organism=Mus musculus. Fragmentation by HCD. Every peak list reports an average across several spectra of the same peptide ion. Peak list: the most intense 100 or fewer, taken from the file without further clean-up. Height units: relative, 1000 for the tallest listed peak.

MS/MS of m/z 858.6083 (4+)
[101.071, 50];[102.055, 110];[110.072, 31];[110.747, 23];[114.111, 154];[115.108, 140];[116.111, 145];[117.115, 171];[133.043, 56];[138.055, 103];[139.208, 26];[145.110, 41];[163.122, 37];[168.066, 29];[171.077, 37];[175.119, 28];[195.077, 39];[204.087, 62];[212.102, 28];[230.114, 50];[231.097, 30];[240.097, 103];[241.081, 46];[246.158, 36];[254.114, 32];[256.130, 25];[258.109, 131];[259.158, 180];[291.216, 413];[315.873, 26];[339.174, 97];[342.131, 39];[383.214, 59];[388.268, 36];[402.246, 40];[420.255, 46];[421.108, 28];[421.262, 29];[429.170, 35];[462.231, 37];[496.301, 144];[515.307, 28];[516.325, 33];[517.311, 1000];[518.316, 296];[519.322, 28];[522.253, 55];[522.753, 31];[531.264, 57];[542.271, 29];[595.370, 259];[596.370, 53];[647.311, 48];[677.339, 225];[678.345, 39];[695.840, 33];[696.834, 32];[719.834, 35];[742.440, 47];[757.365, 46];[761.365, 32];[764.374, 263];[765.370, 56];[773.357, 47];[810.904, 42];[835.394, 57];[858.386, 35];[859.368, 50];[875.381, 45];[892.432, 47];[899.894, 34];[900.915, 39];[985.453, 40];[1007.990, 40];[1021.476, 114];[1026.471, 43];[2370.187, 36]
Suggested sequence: [iTRAQ4plex]-THIVFAS[Phospho]DNES[Phospho]ETEETSTQEQSC[Carbamidomethyl]PEK[iTRAQ4plex] 20%; alternatively [iTRAQ4plex]-THIVFAS[Phospho]DNESET[Phospho]EETSTQEQSC[Carbamidomethyl]PEK[iTRAQ4plex] 10%; alternatively [iTRAQ4plex]-THIVFAS[Phospho]DNESETEETS[Phospho]TQEQSC[Carbamidomethyl]PEK[iTRAQ4plex] 10%; alternatively [iTRAQ4plex]-THIVFASDNES[Phospho]ETEETS[Phospho]TQEQSC[Carbamidomethyl]PEK[iTRAQ4plex] 10%
The peaks do not settle the modification site.
Fragment annotation under the best match:
ion	m/z
imm. Q	101.071
imm. E	102.055
imm. H	110.072
reporter	114.111
reporter	115.108
reporter	116.111
reporter	117.115
imm. C(cam)	133.043
intact tag	145.110
TQ-H2O internal	212.102
TQ internal	230.114
ET internal	231.097
QE-H2O internal	240.097
b1	246.158
QE internal	258.109
y3^2	259.158
y1	291.216
y4^2	339.174
b2	383.214
y2-H2O	402.246
y2	420.255
b3	496.301
y3	517.311
y3 13C	518.316
y3 13C2	519.322
b4	595.370
b4 13C	596.370
y4	677.339
y4 13C	678.345
y11^2	719.834
b5	742.440
y5	764.374
y5 13C	765.370
y6	892.432
y7	1021.476